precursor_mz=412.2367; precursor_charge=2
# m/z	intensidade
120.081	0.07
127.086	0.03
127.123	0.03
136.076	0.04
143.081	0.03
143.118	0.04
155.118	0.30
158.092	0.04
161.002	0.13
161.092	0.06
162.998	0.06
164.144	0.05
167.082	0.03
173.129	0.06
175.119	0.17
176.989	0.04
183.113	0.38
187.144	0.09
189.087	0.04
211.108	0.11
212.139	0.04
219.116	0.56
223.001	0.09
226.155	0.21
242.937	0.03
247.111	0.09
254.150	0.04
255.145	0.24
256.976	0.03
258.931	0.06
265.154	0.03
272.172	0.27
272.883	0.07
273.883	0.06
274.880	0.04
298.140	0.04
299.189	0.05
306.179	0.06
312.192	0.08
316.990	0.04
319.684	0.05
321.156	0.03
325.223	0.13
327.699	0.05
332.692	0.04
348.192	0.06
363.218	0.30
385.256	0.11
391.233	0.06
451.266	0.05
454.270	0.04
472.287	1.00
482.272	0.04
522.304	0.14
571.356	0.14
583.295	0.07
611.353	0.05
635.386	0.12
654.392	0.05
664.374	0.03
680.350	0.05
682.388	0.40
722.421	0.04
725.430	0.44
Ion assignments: {"175.119": "y1", "451.266": "y3", "522.304": "y4", "635.386": "y5", "722.421": "y6", "189.087": "b2", "158.092": "y1-NH3", "321.156": "y2-NH3", "161.092": "a2", "136.076": "imm. Y"}
Sequences that fit:
  TSLALYR (90%)
Mods: none
Calculated monoisotopic mass: 822.4600 Da
Mass error: -1.3 ppm
Share of listed intensity explained: 10%
Neutral mass: 822.459 Da

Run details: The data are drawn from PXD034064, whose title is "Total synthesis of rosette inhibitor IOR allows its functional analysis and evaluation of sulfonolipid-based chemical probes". Protease: trypsin.